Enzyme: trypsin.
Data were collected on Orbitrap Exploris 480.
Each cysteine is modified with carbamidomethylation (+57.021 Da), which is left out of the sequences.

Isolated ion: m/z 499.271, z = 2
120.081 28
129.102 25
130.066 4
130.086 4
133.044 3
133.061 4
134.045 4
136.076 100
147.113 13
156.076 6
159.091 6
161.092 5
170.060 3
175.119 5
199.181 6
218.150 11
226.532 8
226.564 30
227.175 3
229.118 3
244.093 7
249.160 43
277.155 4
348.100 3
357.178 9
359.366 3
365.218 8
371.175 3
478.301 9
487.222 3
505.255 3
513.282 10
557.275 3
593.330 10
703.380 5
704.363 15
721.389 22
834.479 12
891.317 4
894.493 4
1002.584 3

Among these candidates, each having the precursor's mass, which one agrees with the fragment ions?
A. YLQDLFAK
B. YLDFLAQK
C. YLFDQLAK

A, namely YLQDLFAK.

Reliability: very strong, 99%
Ion assignments: Imm-F = 120.081, y(1)-18 = 129.102, y(1)-17 = 130.086, Imm-Y = 136.076, y(1) = 147.113, y(2) = 218.150, internal-DL = 229.118, internal-QD = 244.093, a(2) = 249.160, b(2) = 277.155, internal-LQD = 357.178, y(3) = 365.218, y(4) = 478.301, y(5) = 593.330, y(6)-18 = 703.380, y(6)-17 = 704.363, y(6) = 721.389, y(7) = 834.479